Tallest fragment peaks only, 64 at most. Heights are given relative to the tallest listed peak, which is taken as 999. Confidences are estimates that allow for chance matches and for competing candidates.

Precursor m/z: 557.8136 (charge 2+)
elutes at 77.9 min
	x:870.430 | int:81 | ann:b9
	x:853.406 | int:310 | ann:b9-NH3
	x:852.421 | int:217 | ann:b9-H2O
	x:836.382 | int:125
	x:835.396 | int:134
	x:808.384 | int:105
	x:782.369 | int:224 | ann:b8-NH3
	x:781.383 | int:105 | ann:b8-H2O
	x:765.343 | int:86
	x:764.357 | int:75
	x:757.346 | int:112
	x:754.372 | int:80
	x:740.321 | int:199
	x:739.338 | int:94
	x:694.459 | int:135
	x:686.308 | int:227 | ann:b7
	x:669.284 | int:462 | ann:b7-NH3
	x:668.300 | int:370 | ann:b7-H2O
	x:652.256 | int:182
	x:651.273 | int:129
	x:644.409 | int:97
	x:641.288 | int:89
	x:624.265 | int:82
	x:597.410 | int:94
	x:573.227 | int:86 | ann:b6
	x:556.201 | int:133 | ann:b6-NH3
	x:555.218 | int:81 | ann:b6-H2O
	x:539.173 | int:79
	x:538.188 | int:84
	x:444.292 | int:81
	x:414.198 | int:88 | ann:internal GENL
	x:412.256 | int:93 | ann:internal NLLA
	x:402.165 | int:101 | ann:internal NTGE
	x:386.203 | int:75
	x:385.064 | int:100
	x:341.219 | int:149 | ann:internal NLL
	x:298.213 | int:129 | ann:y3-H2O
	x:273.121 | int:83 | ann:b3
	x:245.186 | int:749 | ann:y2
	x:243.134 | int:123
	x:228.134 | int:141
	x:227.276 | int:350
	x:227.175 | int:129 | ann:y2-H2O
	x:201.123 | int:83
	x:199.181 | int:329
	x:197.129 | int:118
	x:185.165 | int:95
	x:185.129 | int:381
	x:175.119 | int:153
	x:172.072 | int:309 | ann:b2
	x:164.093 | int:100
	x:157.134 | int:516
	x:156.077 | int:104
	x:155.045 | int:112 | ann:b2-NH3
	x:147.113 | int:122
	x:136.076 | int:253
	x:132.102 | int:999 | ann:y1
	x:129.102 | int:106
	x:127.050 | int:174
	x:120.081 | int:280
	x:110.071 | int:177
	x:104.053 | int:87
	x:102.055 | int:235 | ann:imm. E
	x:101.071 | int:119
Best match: GNTGENLLALL
How sure: 90%
Lower-ranked matches: none
Precursor mass error: +8.7 ppm; Explained intensity: 47%; Stretches of unproven order: G1-N2, G4-N6, L8-A9

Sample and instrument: Digested with trypsin. Ion dissociation was performed by HCD.